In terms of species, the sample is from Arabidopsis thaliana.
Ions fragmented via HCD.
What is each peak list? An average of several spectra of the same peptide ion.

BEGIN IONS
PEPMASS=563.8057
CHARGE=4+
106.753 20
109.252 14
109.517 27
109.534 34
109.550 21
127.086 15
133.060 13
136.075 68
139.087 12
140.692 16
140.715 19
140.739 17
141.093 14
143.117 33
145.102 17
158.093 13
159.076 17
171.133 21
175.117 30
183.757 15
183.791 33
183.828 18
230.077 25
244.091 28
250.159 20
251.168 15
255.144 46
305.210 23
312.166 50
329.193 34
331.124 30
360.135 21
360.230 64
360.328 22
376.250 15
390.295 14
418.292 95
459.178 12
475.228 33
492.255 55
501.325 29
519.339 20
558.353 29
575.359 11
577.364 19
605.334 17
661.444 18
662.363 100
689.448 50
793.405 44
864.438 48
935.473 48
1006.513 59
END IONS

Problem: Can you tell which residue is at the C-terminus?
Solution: R (arginine).

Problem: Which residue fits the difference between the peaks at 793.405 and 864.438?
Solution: Subtraction gives 71.033, which matches the residue mass of alanine (A) (71.037).

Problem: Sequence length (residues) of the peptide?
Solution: 20 amino acid residues.

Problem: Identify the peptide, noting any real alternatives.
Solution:
* [iTRAQ8plex]-LTGITGGDQVAAAMGIYGPR (very high)

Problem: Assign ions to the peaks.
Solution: imm Y 136.075, y1-NH3 158.093, internal TG 159.076, y1 175.117, internal GGD 230.077, internal DQ 244.091, y2-NH3 255.144, cleaved tag 305.210, y3-NH3 312.166, y3 329.193, internal TGGD 331.124, a1 390.295, b1 418.292, y4-NH3 475.228, y4 492.255, b2-H2O 501.325, b2 519.339, b3-H2O 558.353, y5 605.334, a4 661.444, y6 662.363, b4 689.448, y7 793.405, y8 864.438, y9 935.473, y10 1006.513

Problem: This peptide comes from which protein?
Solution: Sedoheptulose-1,7-bisphosphatase, chloroplastic (At3g55800, P46283), residues 203 to 222.

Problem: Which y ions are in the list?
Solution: y1, y3, y4, y5, y6, y7, y8, y9 and y10.